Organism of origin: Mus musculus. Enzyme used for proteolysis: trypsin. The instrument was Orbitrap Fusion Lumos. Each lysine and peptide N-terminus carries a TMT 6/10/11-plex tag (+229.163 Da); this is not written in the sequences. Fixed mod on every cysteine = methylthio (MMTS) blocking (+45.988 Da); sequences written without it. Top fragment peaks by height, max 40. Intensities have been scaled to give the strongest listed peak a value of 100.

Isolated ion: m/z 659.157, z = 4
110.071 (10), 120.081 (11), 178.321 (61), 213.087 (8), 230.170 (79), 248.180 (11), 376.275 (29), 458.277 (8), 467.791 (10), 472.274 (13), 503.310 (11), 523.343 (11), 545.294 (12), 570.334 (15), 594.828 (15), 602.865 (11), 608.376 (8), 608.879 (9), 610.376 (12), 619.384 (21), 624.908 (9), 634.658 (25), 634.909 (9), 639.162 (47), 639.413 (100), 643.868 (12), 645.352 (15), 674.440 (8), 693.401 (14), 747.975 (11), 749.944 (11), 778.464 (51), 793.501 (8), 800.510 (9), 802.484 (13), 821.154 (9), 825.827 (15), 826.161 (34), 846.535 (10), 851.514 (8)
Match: LY[+79.9663]KPVFVLKPASFK - firm
Chemical formula: C115[13C]16H210N21[15N]4O28P; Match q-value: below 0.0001; Protein: Titin (Ttn, A2ASS6); Taxon: Mus musculus
Ion assignments: 120.081 Imm-F; 230.170 whole tag; 376.275 y1; 472.274 b3²⁺; 523.343 y2; 570.334 b5²⁺; 610.376 y3; 619.384 b9³⁺; 624.908 y7²⁺; 634.658 parent-H3PO4⁴⁺; 634.909 parent-H3PO4⁴⁺ iso1; 643.868 b6²⁺; 674.440 y8²⁺; 693.401 b7²⁺; 747.975 y9²⁺; 749.944 b8²⁺; 778.464 y5